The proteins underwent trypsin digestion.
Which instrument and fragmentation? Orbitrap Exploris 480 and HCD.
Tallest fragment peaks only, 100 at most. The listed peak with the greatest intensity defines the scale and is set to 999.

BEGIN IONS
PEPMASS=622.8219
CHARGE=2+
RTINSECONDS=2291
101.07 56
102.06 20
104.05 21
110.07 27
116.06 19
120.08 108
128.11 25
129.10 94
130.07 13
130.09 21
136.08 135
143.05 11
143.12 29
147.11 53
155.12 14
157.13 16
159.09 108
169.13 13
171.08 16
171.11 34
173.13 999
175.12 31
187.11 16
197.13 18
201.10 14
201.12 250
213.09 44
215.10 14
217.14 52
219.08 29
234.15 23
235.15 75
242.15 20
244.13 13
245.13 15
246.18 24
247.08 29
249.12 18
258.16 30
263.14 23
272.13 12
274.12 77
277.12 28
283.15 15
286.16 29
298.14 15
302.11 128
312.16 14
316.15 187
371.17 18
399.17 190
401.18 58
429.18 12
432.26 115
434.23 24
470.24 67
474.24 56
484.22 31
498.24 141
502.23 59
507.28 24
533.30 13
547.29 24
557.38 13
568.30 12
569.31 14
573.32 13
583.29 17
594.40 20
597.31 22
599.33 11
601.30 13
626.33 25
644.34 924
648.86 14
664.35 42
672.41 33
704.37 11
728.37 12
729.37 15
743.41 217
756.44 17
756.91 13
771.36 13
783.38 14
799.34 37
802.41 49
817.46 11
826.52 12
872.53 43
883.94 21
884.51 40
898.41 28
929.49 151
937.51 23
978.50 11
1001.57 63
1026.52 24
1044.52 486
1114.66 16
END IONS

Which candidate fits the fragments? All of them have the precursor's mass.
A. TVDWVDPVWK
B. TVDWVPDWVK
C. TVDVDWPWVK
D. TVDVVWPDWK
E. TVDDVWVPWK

Pick B, TVDWVPDWVK. How many b and y ions match? 10 for A, 12 for B, 7 for C, 5 for D and 5 for E.

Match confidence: 0.99
Peak identities:
173.13	a2
644.34	y5
1044.52	y8
201.12	b2
743.41	y6
399.17	int(PDW)
316.15	b3
929.49	y7
498.24	int(DWVP)
302.11	int(DW)
432.26	y3
159.09	immonium W
129.10	y1-H2O
274.12	int(DW-CO)
502.23	b4
401.18	int(VDW)
474.24	a4
147.11	y1
213.09	int(PD)
484.22	b4-H2O
258.16	int(WV-CO)
286.16	int(WV)
626.33	y5-H2O
547.29	y4
246.18	y2
130.09	y1-NH3
197.13	int(VP)
583.29	b5-H2O
187.11	int(VD-CO)
298.14	b3-H2O
215.10	int(VD)
312.16	int(VPD)
601.30	b5
169.13	int(VP-CO)